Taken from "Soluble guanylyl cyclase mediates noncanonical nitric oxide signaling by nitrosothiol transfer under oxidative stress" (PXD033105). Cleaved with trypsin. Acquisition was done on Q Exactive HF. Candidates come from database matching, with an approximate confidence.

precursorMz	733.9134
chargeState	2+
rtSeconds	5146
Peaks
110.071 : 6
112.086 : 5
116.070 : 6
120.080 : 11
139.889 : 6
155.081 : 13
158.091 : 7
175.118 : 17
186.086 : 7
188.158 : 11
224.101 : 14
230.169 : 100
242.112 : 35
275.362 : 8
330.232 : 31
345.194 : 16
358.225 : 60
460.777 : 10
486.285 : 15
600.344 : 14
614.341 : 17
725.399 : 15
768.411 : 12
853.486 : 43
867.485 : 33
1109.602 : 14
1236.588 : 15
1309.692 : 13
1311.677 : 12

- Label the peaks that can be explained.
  [(112.09, "imm R-NH3"), (155.08, "internal PG"), (158.09, "y1-NH3"), (175.12, "y1"), (224.10, "internal PGS-H2O"), (230.17, "intact tag"), (242.11, "internal PGS"), (330.23, "a1"), (358.23, "b1"), (486.29, "b2"), (600.34, "y6"), (614.34, "b3"), (725.40, "prec-NH3^2"), (768.41, "b5"), (853.49, "y9"), (867.49, "b6"), (1109.60, "y11")]

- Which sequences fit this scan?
  [+229.1629]-QQQPGVPGSLAR
Match probability: 99%

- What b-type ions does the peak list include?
  b1, b2, b3, b5 and b6.

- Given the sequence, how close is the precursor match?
  Referenced to the computed m/z of 733.9175, the error is -5.6 ppm.

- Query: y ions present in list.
  y1, y6, y9 and y11.

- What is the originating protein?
  Protein Niban 1 (Niban1, Q9ESN0, Rattus norvegicus), residues 625 to 636.